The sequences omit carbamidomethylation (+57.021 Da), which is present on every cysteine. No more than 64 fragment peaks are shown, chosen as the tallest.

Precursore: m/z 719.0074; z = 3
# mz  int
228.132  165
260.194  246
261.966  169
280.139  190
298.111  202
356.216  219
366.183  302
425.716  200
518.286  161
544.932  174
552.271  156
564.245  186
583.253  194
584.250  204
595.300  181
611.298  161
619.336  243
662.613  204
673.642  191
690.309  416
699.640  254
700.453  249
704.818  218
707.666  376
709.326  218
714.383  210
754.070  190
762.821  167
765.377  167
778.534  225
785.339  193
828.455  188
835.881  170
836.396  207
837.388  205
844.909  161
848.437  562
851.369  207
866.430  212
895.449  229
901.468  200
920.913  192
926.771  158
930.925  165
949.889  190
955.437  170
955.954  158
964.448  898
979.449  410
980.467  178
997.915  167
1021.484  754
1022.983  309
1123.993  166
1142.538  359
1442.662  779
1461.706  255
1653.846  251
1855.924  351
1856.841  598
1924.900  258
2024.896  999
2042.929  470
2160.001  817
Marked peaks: 2024.896: y16-NH3, 964.448: y15++, 1442.662: y11, 1021.484: y16++, 1856.841: y14, 848.437: y7, 1142.538: y9, 260.194: y2, 619.336: y5, 704.818: b11++, 425.716: b7++, 583.253: b5-NH3, 835.881: y13++, 955.437: y15-H2O++, 228.132: b2, 518.286: y4
Proposed sequence: INAWDLHYYMTQTEELK
Confidence: 99%
Runners-up: n/a
Modified residues: none; Molecular formula: C98H143N23O30S; Precursor error: -4.1 ppm; Explained intensity: 37%; Backbone bonds with an ion: 12 of 16; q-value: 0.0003; Organism: Mus musculus; Precursor neutral mass: 2154.000 Da

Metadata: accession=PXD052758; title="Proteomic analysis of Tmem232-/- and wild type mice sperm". The origin of the sample is Mus musculus. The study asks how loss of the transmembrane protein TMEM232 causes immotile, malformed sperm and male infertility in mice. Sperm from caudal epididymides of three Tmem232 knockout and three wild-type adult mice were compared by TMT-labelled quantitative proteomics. The sample: material: sperm from caudal epididymis; time: 8 weeks old; multiplexed genotypes: Tmem232 knockout and wild type. Proteolysis: trypsin. Instrument used: timsTOF Pro. Multiply charged fragments may be listed at their singly charged m/z, since the data were charge-deconvoluted.